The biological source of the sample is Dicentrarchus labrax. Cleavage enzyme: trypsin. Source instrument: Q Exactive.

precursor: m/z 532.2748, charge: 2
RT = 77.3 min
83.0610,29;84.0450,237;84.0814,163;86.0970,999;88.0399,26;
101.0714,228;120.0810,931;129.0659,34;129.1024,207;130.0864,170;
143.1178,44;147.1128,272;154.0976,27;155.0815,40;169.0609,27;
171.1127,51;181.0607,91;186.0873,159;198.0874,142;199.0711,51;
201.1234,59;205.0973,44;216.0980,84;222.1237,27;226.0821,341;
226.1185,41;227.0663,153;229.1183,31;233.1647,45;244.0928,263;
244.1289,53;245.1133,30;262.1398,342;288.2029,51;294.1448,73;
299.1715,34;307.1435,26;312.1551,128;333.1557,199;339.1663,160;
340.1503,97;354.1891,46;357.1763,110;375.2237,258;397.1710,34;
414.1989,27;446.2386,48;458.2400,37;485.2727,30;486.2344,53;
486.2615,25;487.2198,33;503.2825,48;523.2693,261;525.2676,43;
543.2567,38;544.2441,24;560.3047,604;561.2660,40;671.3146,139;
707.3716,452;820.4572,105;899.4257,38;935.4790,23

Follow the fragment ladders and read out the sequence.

Precursor m/z 532.2748, charge 2+, neutral mass 1062.535 Da.

Stepping through the y ions from the C-terminus, beginning from water plus a proton (19.018):
y1 147.1128: +128.0950 = K
y2 262.1398: +115.0270 = D
y3 375.2237: +113.0839 = L/I
y4 503.2825: +128.0588 = Q
y5 560.3047: +57.0222 = G
y6 707.3716: +147.0669 = F
y7 820.4572: +113.0856 = L/I
y8 935.4790: +115.0218 = D
How far from the last y ion to MH+? 128.06 = Q

Reading from the N-terminal end, the b series starts at a proton (1.007):
b2 244.0928: +243.0855 = a gap (could be D + Q, or E + N, or G + W, in either order)
b3 357.1763: +113.0835 = L/I
b5 561.2660: +204.0897 = a gap (could be F + G, in either order)

QDIFGQLDK matches; calculated mass 1062.535 Da. Note that the steps do not separate L from I.

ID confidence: very high
Explained peaks: 86.10 = imm. L/I; 120.08 = imm. F; 560.30 = y5; 707.37 = y6; 262.14 = y2; 226.08 = b2-18; 147.11 = y1; 244.09 = b2; 523.27 = precursor-18(2+); 375.22 = y3; 84.05 = imm. Q-17; 101.07 = a1; 129.10 = y1-18; 333.16 = int(FGQ); 130.09 = y1-17; 84.08 = imm. K-17; 339.17 = b3-18; 186.09 = int(GQ); 227.07 = b2-17; 671.31 = b6-18; 357.18 = b3; 820.46 = y7; 340.15 = b3-17; 216.10 = a2; 201.12 = int(DI-28); 244.13 = y2-18; 486.23 = b4-18; 503.28 = y4; 446.24 = int(IFGQ); 354.19 = y6(2+); 205.10 = int(FG); 561.27 = b5; 543.26 = b5-18; 899.43 = b8-18; 299.17 = int(GQL); 487.22 = b4-17; 229.12 = int(DI); 485.27 = y4-18; 245.11 = y2-17; 414.20 = int(GQLD); 88.04 = imm. D; 544.24 = b5-17; 935.48 = y8